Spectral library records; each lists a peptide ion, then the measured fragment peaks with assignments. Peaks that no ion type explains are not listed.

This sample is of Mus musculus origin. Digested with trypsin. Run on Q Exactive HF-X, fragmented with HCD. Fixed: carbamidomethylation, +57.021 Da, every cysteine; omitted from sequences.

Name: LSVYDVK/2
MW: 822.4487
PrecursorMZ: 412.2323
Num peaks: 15
129.102 99 y1-H2O
130.086 22 y1-NH3
136.076 32 imm. Y
147.113 46 y1
173.129 63 a2
183.113 9 b2-H2O
201.124 56 b2
246.182 71 y2
282.182 10 b3-H2O
361.212 15 y3
378.167 35 VYD internal
465.200 23 SVYD internal
524.272 48 y4
623.341 63 y5
710.372 100 y6
Probability: 0.99